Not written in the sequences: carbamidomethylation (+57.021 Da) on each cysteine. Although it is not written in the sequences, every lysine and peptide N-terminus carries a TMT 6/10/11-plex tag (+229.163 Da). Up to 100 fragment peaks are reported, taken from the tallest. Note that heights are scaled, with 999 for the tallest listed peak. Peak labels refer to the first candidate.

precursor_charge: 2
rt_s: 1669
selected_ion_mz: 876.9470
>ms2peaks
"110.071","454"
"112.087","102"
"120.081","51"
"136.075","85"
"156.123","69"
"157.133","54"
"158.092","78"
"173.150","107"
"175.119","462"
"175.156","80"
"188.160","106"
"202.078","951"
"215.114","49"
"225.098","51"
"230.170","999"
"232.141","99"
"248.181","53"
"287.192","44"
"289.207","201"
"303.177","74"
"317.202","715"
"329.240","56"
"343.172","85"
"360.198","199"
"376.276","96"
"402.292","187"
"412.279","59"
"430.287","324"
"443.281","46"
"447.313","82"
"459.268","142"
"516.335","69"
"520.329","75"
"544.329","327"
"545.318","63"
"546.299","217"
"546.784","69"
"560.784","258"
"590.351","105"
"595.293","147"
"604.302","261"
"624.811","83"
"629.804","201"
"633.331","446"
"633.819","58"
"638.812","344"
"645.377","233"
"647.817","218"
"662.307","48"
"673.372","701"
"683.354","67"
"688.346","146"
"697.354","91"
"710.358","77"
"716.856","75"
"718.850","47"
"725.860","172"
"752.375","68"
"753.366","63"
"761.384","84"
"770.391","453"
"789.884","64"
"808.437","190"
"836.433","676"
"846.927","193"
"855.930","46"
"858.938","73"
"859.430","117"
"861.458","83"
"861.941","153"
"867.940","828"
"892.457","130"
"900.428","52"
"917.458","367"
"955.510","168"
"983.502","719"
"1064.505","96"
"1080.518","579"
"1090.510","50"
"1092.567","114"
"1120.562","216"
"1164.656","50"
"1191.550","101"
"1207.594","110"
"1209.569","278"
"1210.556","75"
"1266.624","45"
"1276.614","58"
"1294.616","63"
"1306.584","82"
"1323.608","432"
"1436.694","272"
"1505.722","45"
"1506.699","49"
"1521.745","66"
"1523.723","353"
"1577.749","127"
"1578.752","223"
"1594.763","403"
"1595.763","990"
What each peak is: 110.071 (Imm-H), 112.087 (Imm-R-NH3), 120.081 (Imm-F), 136.075 (Imm-Y), 158.092 (y1-NH3), 175.119 (y1), 215.114 (y2-NH3), 225.098 (internal HS), 230.170 (tag ion), 232.141 (y2), 289.207 (a1), 303.177 (y3), 317.202 (b1), 343.172 (y4-NH3), 360.198 (y4), 402.292 (a2), 412.279 (b2-H2O), 430.287 (b2), 459.268 (y5), 516.335 (a3), 544.329 (b3), 546.299 (y6), 560.784 (b7(2+)), 595.293 (b8-H2O(2+)), 604.302 (b8(2+)), 633.331 (y7), 638.812 (b9-H2O(2+)), 645.377 (a4), 647.817 (b9(2+)), 662.307 (y12(2+)), 673.372 (b4), 688.346 (b10-H2O(2+)), 697.354 (b10(2+)), 716.856 (b11-H2O(2+)), 718.850 (y13(2+)), 725.860 (b11(2+)), 752.375 (y8-H2O), 753.366 (y8-NH3), 761.384 (b12(2+)), 770.391 (y8), 789.884 (b13(2+)), 808.437 (a5), 836.433 (b5), 867.940 (precursor-H2O(2+)), 900.428 (y9-NH3), 917.458 (y9), 955.510 (a6), 983.502 (b6), 1080.518 (y10), 1092.567 (a7), 1120.562 (b7), 1191.550 (y11-H2O), 1207.594 (b8), 1209.569 (y11), 1266.624 (a9), 1276.614 (b9-H2O), 1294.616 (b9), 1306.584 (y12-NH3), 1323.608 (y12), 1436.694 (y13), 1521.745 (b12)
Proposed sequence: SLNEYFHSSVGAGR (prob. 0.99)
Formula: C74[13C]4H118N21[15N]O24
Calculated monoisotopic mass: 1751.8794 Da
Backbone bonds with an ion: 13 of 13
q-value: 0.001
Protein: VWA domain-containing protein (EU348_11680, A0A411DND8)
Protein positions: 582-595
Precursor neutral mass: 1751.879 Da

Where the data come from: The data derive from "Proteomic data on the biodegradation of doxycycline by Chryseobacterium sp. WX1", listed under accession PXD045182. The analysed material came from Chryseobacterium sp. P567. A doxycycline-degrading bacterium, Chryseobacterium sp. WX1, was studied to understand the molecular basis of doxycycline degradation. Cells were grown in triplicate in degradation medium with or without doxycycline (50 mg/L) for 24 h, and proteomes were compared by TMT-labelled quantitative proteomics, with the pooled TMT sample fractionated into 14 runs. Experimental condition: strain: WX1; material: cells; time: 24 h; medium: doxycycline degradation medium. The proteins had been digested by trypsin. For these measurements the instrument was Orbitrap Exploris 480 and fragmentation was done by HCD.